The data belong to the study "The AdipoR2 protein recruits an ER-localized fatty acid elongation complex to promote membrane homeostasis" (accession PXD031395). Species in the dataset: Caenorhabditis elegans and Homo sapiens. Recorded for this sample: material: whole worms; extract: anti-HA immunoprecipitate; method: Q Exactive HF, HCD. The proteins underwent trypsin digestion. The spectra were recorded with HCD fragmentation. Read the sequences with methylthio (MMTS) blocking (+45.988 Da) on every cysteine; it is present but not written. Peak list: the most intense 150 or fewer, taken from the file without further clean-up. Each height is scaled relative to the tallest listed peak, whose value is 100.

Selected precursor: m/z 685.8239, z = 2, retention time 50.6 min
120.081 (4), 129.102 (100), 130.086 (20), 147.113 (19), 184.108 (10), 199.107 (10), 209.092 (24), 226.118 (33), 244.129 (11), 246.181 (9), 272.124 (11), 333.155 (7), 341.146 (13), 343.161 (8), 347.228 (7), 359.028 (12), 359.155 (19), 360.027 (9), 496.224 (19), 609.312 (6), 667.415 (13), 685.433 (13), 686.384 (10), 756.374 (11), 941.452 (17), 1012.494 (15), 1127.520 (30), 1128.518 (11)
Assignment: DKDAGQFICTVK
ID confidence: secure, 99%
Lower-ranked matches: none close
Modifications: only the fixed ones | Calculated mass: 1369.6370 Da | Cleavages seen: 9 of 11 | From protein: Disorganized muscle protein 1 (dim-1, Q18066) | Protein positions: 497-508 | Species: Caenorhabditis elegans | Measured neutral mass: 1369.633 Da
Fragment matches: 120.081 (Imm-F); 129.102 (y1-H2O); 130.086 (y1-NH3); 147.113 (y1); 226.118 (b2-H2O); 244.129 (b2); 246.181 (y2); 333.155 (GQF internal); 341.146 (b3-H2O); 347.228 (y3); 359.155 (b3); 496.224 (y4); 609.312 (y5); 756.374 (y6); 941.452 (y8); 1012.494 (y9); 1127.520 (y10); 1128.518 (y10 isotope)